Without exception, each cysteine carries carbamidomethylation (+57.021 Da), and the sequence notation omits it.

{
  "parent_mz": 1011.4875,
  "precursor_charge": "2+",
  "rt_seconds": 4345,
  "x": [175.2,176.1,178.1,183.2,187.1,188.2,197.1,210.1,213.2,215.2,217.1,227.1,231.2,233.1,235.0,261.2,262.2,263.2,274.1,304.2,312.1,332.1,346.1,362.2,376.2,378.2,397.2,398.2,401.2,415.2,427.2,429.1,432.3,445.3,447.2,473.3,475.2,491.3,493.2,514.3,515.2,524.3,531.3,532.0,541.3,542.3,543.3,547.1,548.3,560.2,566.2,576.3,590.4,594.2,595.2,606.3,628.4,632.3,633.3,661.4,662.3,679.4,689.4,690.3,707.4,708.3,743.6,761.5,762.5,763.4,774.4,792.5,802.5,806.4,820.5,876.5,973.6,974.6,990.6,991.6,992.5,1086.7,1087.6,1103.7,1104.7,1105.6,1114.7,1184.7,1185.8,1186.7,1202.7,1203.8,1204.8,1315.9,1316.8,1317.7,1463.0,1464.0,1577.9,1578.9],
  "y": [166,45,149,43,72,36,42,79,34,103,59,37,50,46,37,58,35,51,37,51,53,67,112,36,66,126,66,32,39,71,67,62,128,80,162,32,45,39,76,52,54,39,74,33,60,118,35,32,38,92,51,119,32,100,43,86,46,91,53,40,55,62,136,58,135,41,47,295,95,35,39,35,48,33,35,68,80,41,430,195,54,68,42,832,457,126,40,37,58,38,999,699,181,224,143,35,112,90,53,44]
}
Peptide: LTDDDFIVLNDETVQER
Reliability: high
PTMs: none
Explained intensity: 68%
Bond coverage: 14 of 16
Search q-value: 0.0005
Observed mass: 2020.960 Da
Order not shown by the fragments: L1-T2
Peaks accounted for: 1202.7 -> y10 | 1103.7 -> y9 | 1203.8 -> y10 M+1 | 1104.7 -> y9 M+1 | 990.6 -> y8 | 761.5 -> y6 | 1315.9 -> y11 | 991.6 -> y8 M+1 | 175.2 -> y1 | 1316.8 -> y11 M+1 | 689.4 -> b6-18 | 707.4 -> b6 | 432.3 -> y3 | 542.3 -> b5-18 | 1463.0 -> y12 | 215.2 -> b2 | 762.5 -> y6 M+1 | 560.2 -> b5 | 632.3 -> y5 | 1464.0 -> y12 M+1 | 445.3 -> b4 | 973.6 -> y8-17 | 531.3 -> y4 | 187.1 -> a2 | 415.2 -> y3-17 | 876.5 -> y7 | 1086.7 -> y9-17 | 427.2 -> b4-18 | 679.4 -> a6 | 1185.8 -> y10-17 | 690.3 -> b6-18 M+1 | 1577.9 -> y13 | 312.1 -> b3-18 | 304.2 -> y2 | 802.5 -> b7-18 | 743.6 -> y6-18 | 1578.9 -> y13 M+1 | 1087.6 -> y9-17 M+1 | 708.3 -> b6 M+1 | 974.6 -> y8-17 M+1 | 1186.7 -> y10-17 M+1 | 1184.7 -> y10-18 | 543.3 -> b5-18 M+1 | 792.5 -> a7 | 820.5 -> b7

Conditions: Enzyme used for proteolysis: trypsin. MS/MS fragmentation: HCD. Fragment masses are of low resolution, good to about 0.5 m/z.